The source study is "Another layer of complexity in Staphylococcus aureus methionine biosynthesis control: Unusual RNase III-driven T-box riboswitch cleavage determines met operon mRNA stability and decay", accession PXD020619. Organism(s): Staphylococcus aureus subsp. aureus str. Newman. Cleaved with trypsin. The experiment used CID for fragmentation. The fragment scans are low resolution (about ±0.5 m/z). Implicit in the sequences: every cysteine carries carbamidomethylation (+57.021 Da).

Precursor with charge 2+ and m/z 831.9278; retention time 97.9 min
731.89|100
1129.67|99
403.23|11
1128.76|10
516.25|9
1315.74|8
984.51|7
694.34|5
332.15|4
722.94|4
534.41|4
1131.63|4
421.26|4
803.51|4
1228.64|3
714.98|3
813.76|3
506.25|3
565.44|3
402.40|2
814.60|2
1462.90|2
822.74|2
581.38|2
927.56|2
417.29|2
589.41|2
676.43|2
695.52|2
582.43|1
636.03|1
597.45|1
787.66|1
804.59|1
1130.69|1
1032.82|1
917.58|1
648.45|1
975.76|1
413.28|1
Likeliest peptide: YAISVPDSLQYAAEK(+8.01), probability 98%
Matched intensity: 42%; Bonds covered: 5 of 14; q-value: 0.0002; Species: Staphylococcus aureus; Stretches of unproven order: Y1-A2, P6-Q10, Y11-K15
Ion assignments:
  506.25 a5
  516.25 b5-H2O
  534.41 b5
  565.44 y10^2
  589.41 y5
  714.98 y13^2
  1129.67 y10
  1130.69 y10 isotope
  1228.64 y11
  1315.74 y12